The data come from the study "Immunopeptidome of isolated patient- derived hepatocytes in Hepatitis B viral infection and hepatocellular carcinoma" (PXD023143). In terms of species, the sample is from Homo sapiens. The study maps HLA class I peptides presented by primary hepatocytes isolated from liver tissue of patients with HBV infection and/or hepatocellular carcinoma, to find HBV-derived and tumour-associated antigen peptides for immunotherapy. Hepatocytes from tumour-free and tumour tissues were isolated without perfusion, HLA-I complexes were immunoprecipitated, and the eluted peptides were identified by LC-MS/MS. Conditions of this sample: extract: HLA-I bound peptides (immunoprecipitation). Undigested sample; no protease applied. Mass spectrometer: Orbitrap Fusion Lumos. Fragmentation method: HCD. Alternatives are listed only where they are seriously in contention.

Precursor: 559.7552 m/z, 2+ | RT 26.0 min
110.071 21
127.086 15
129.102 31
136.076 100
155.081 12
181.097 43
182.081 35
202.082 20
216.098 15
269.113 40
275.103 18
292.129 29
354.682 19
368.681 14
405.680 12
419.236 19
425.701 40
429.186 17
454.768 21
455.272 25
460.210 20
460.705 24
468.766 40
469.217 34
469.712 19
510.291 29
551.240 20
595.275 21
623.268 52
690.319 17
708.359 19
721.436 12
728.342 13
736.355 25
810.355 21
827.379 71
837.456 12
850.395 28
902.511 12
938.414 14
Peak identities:
mz,ion
110.071,imm(H)
136.076,imm(Y)
182.081,y1
202.082,internal NS
269.113,y2
275.103,b2-NH3
292.129,b2
368.681,b6 2+
405.680,y7-NH3 2+
425.701,b7 2+
429.186,b3
460.210,b8-H2O 2+
460.705,b8-NH3 2+
469.217,b8 2+
469.712,y8-NH3 2+
551.240,precursor-NH3 2+
595.275,a5
623.268,b5
690.319,y6
708.359,a6
736.355,b6
810.355,y7-NH3
827.379,y7
850.395,b7
938.414,y8-NH3
Candidate sequences:
1) YQHGHINSY (99%)
Mods: none
Formula: C50H67N15O15
Monoisotopic mass: 1117.4941 Da
Explained intensity: 70%
Residues the ladder does not order: Y1-Q2, G4-H5